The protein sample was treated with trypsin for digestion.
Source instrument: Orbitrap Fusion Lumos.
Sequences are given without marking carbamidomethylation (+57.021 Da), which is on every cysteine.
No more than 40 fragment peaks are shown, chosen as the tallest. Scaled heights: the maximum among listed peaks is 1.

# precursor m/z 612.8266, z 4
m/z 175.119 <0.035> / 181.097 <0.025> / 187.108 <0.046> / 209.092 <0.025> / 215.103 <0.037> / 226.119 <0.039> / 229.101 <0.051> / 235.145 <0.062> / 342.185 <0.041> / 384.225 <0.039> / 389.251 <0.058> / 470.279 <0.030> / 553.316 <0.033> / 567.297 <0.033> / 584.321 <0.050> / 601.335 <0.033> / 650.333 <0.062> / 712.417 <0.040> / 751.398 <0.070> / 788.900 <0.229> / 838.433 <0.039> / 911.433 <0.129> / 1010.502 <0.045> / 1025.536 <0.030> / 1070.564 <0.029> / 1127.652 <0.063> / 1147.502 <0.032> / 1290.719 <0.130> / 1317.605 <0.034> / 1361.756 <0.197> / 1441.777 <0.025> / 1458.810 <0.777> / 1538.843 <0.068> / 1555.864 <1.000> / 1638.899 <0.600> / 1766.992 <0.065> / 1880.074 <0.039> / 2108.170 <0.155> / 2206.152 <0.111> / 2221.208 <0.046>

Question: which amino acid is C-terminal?
R = arginine.

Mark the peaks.
y1 175.119
y3 389.251
y5 601.335
y10 1127.652
y11 1290.719
y12 1361.756
y13 1458.810
y14 1555.864
y19 2206.152
b5 584.321
b6 712.417
y13-17 1441.777
y14-17 1538.843
y15-98 1638.899
y16-98 1766.992
y17-98 1880.074
y19-98 2108.170
b2-17 226.119
b5-17 567.297
PM internal 229.101
PMI internal 342.185
PMIK internal 470.279

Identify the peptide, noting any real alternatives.
KNPMIKT[Phospho]PPAYSLGIRPDLTR [98%]

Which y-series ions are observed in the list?
y1, y3, y5, y10, y11, y12, y13, y14 and y19.

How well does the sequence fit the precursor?
Referenced to the computed m/z of 612.8263, the error is +0.5 ppm.

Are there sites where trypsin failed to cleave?
The number of missed sites is 2: after K1 and K6.